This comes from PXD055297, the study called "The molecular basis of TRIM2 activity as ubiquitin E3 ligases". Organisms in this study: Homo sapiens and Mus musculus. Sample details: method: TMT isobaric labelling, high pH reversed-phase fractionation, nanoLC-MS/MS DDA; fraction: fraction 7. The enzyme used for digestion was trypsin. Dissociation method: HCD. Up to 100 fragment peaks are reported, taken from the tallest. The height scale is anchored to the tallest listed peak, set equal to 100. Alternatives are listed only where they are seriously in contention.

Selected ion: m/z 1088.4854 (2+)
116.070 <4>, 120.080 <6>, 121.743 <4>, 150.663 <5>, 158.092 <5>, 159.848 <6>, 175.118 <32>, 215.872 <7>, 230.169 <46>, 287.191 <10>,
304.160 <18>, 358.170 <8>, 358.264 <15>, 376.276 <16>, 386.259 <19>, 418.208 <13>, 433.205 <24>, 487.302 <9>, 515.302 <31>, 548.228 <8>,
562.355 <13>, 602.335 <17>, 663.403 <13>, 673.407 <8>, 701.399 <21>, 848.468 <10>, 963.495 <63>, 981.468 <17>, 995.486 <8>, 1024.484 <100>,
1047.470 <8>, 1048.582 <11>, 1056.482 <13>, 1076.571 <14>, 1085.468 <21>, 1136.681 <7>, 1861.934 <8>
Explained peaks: 175.118 -> y1 +R, 304.160 -> y2 +E, 433.205 -> y3 +E, 548.228 -> y4 +D, 287.191 -> b1 +[+229.1629]-G, 386.259 -> b2 +V, 515.302 -> b3 +E, 602.335 -> b4 +S, 701.399 -> b5 +V, 848.468 -> b6 +F, 963.495 -> b7 +D, 1076.571 -> b8 +I, 158.092 -> y1-NH3, 358.264 -> a2, 487.302 -> a3, 673.407 -> a5, 1048.582 -> a8, 1056.482 -> prec-CH4SO^2, 120.080 -> imm F, 230.169 -> intact tag
Top candidate: [+229.1629]-GVESVFDIM[+15.9949]EM[+15.9949]EDEER (confident)
Molecular formula: C87[13C]4H143N20[15N]O36S2 | Share of listed intensity explained: 59% | Cleavages seen: 12 of 15 | Neutral mass: 2174.956 Da | Order taken from the database: M9-E12